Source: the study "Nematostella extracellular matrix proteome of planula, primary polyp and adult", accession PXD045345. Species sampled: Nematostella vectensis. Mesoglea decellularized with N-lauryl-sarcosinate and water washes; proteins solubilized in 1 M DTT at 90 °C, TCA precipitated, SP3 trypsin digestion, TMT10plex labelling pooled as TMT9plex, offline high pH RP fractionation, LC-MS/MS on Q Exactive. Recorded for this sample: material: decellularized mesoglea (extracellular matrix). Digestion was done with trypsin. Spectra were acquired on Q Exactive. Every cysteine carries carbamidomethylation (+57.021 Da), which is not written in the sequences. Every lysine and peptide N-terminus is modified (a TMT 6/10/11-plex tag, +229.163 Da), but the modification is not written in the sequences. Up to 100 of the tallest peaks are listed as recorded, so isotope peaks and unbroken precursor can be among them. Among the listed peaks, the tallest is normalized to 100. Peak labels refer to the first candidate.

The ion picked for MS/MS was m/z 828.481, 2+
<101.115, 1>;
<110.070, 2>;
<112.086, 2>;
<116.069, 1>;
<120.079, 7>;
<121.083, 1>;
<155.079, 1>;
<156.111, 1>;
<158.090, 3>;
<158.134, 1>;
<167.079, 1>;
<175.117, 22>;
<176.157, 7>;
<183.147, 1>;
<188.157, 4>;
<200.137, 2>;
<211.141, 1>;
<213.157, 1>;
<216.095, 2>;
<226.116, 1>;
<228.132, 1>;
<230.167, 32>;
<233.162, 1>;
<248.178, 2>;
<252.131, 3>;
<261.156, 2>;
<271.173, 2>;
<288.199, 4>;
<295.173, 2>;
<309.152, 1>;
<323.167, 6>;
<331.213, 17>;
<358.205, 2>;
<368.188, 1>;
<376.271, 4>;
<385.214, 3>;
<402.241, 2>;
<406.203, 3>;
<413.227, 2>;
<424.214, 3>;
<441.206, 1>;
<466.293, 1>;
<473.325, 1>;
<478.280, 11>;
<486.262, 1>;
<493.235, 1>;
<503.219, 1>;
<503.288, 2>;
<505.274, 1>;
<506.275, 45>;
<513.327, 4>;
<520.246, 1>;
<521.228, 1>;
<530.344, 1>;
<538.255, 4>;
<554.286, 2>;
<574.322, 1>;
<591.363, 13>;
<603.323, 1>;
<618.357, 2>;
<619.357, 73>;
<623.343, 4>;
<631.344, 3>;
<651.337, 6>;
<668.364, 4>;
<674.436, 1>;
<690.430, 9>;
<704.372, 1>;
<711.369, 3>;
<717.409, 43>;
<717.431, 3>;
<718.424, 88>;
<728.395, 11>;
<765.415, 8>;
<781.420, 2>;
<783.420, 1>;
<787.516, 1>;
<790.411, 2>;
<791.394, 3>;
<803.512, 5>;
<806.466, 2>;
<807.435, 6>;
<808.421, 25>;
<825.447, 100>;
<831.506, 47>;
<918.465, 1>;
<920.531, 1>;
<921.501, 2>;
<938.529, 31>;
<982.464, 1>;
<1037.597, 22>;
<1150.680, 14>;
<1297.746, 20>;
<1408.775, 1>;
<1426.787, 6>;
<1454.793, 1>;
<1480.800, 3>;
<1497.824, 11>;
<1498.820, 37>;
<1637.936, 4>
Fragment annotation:
y1: 175.117
y2: 288.199
y3: 402.241
y4: 503.288
y5: 574.322
y6: 631.344
y7: 728.395
y8: 825.447
y8^2: 413.227
y9: 938.529
y10: 1037.597
y11: 1150.680
y12: 1297.746
b2: 506.275
b3: 619.357
b4: 718.424
b5: 831.506
y1-17: 158.090
y2-17: 271.173
y3-17: 385.214
y4-17: 486.262
y7-17: 711.369
y8-18: 807.435
y8-17: 808.421
y9-17: 921.501
a1: 331.213
a2: 478.280
a3: 591.363
a4: 690.430
a5: 803.512
internal PG: 155.079
internal IP-28: 183.147
internal NL-28: 200.137
internal IP: 211.141
internal LV: 213.157
internal TN: 216.095
internal PGA: 226.116
internal NL: 228.132
internal FL-28: 233.162
internal PPG: 252.131
internal FL: 261.156
internal PPGA: 323.167
internal PPGAT: 424.214
internal PGATN: 441.206
internal PPGATN: 538.255
internal PGATNL: 554.286
imm R-17: 112.086
imm F: 120.079
tag ion: 230.167
imm F iso1: 121.083
Proposed peptides:
1) EFLVIPPGATNLR (very strong, 99%)
Molecular formula: C74[13C]4H127N18[15N]O20
Calculated monoisotopic mass: 1654.9609 Da
Protein match: PLAC domain-containing protein (NEMVEDRAFT_v1g99266, A7RZX8)
Residues: 138-150
Residues the ladder does not order: none